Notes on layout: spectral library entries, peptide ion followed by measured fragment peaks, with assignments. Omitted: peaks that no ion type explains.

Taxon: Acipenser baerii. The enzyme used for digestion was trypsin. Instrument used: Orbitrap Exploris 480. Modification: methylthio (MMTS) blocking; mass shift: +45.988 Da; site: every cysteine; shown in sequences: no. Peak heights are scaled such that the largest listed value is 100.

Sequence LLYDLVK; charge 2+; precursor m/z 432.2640
[637.35,100] y5;[199.18,92] a2;[392.18,71] LYD internal;[750.44,44] y6;
[136.08,36] imm Y;[147.11,23] y1;[246.18,21] y2;[359.26,21] y3;
[279.10,20] YD internal;[227.17,17] b2;[474.29,15] y4;[505.27,10] b4;
[130.09,8] y1-NH3;[491.25,6] YDLV internal;[328.18,5] DLV internal;[477.27,5] a4;
[229.12,5] DL internal
Conf.: 99%

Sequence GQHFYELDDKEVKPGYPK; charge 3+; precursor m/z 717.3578
[129.10,100] y1-H2O;[1964.98,67] y16;[244.16,65] y2;[110.07,54] imm H;
[561.30,54] y5;[1827.92,38] y15;[788.47,29] y7;[323.15,28] b3;
[917.51,27] y8;[1680.85,27] y14;[1160.63,24] y10;[689.40,20] y6;
[305.14,20] b3-H2O;[147.11,19] y1;[201.12,18] LD-CO internal;[285.13,17] HF internal;
[101.07,16] imm Q;[136.08,15] imm Y;[470.22,15] b4;[523.30,12] y9++;
[257.14,10] HF-CO internal;[318.14,8] PGY internal;[169.06,7] b2-NH3;[446.24,6] y4-H2O;
[120.08,6] imm F;[293.11,6] YE internal;[311.14,5] FY internal;[155.08,5] PG internal;
[283.14,5] FY-CO internal;[229.12,4] LD internal
Conf.: 99%